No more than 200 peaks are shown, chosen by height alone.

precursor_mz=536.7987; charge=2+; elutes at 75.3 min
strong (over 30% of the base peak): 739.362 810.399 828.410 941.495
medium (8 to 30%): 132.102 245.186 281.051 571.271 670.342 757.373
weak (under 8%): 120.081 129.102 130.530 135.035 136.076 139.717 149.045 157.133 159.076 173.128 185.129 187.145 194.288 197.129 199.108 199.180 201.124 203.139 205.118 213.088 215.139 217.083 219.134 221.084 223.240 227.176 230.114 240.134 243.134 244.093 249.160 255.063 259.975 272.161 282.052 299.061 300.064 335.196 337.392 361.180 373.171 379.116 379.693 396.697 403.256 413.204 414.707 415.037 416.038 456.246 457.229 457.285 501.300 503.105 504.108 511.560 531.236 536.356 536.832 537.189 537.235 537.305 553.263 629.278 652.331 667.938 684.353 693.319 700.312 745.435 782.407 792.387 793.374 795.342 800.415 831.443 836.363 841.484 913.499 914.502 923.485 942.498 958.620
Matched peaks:
| m/z | ion |
|---|---|
| 132.102 | y1 +L |
| 245.186 | y2 +L |
| 403.256 | y4 +SA |
| 373.171 | b3 +KED |
| 571.271 | b5 +PT |
| 670.342 | b6 +V |
| 757.373 | b7 +S |
| 828.410 | b8 +A |
| 414.707 | b8^2 |
| 941.495 | b9 +L |
| 227.176 | y2-18 |
| 240.134 | b2-18 |
| 553.263 | b5-18 |
| 652.331 | b6-18 |
| 739.362 | b7-18 |
| 810.399 | b8-18 |
| 923.485 | b9-18 |
| 800.415 | a8 |
| 913.499 | a9 |
| 157.133 | AL-28 internal |
| 159.076 | SA internal |
| 173.128 | TV-28 internal |
| 185.129 | AL internal |
| 199.108 | PT internal |
| 201.124 | TV internal |
| 213.088 | DP internal |
| 272.161 | SAL internal |
| 413.204 | DPTV internal |
| 456.246 | PTVSA internal |
| 914.502 | a9 13C |
| 942.498 | b9 13C |
Best hit: KEDPTVSALL
Chance of being right: 99%
Modified residues: none; Precursor error: +1.5 ppm; Explained intensity: 74%; Bond coverage: 6 of 9; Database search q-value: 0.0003; Protein match: Glutathione S-transferase omega-1 (GSTO1, P78417); Protein positions: 207-216; Neutral mass: 1071.583 Da

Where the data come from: Taxon: Homo sapiens. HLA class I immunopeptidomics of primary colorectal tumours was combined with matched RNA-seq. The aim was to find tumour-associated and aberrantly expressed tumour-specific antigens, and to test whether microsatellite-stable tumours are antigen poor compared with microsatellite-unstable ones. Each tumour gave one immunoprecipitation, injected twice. Conditions of this sample: material: primary tumor tissue (colon); clinical group: colorectal adenocarcinoma; extract: HLA class I peptides (W6/32 immunoprecipitation). The experiment did not involve protease digestion of the sample. MS instrument: Orbitrap Ascend.